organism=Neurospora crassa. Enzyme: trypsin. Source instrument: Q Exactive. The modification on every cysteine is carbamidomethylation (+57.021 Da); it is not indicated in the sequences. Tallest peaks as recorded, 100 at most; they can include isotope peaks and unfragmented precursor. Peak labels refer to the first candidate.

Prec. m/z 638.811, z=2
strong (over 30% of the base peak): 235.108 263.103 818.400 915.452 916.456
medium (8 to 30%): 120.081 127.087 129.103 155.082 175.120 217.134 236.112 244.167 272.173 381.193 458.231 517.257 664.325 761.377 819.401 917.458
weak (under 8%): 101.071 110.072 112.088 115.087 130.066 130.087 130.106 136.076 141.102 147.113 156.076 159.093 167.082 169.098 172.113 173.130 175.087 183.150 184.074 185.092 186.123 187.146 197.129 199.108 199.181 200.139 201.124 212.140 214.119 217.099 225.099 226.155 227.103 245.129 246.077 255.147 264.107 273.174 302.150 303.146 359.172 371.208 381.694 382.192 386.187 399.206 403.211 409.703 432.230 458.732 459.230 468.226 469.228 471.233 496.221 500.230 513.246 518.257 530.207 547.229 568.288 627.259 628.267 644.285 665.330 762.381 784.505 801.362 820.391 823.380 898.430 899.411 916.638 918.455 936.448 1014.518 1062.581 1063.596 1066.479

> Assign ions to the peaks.
175.120 y_1 +R
272.173 y_2 +P
403.211 y_3 +M
517.257 y_4 +N
664.325 y_5 +F
761.377 y_6 +P
381.193 y_6++
818.400 y_7 +G
409.703 y_7++
915.452 y_8 +P
458.231 y_8++
1014.518 y_9 +V
263.103 b_2 +DF
255.147 y_2-NH3
386.187 y_3-NH3
500.230 y_4-NH3
898.430 y_8-NH3
235.108 a_2
127.087 internal-PG-CO
155.082 internal-PG
197.129 internal-VP
217.134 internal-PF-CO
245.129 internal-PF
302.150 internal-GPF
359.172 internal-PFN
399.206 internal-PGPF
513.246 internal-PGPFN
644.285 internal-PGPFNM
112.088 imm R-NH3
120.081 imm F
236.112 a_2 isotope
264.107 b_2 isotope
273.174 y_2 isotope
381.694 y_6++ isotope
382.192 y_6++ 2nd isotope
458.732 y_8++ isotope
459.230 y_8++ 2nd isotope
518.257 y_4 isotope
665.330 y_5 isotope
762.381 y_6 isotope
819.401 y_7 isotope
916.456 y_8 isotope
917.458 y_8 2nd isotope
918.455 y_8 3rd isotope

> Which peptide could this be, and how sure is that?
DFVPGPFNMPR (0.99)